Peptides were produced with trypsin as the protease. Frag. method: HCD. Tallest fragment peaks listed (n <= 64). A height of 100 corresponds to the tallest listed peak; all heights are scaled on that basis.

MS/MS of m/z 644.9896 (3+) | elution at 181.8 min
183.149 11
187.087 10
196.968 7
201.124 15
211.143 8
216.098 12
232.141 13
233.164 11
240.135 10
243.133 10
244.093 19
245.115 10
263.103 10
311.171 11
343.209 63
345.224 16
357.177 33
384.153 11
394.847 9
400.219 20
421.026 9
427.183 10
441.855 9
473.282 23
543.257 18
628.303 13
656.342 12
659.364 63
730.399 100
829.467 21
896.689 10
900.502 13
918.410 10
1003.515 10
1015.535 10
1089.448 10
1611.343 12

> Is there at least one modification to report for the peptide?
Nope.

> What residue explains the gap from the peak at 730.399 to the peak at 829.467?
The peaks are 99.068 apart, matching valine (V) with residue mass 99.068.

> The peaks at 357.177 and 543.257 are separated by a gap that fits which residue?
Spacing 186.080 -> tryptophan (W), residue mass 186.079.

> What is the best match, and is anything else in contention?
1) NELWLFDDAVAWQLGR	very high

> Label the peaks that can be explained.
y6 730.399 | y5 659.364 | b3 357.177 | y4 473.282 | y7 829.467 | b2 244.093 | b4 543.257 | y3 345.224 | y2 232.141 | y8 900.502 | b5 656.342 | a2 216.098 | internal EL 243.133 | internal FD 263.103 | y9 1015.535

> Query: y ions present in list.
y2, y3, y4, y5, y6, y7, y8 and y9.

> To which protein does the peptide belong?
Organic solvent tolerance-like N-terminal domain-containing protein (CT2096, Q8KAR0), residues 147 to 162.

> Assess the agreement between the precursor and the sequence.
Error -3.1 ppm vs. calculated m/z 644.9916.

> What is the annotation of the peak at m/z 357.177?
Ion: b3. m/z: 357.177. Corresponds to the first 3 residues (NEL), charge 1+.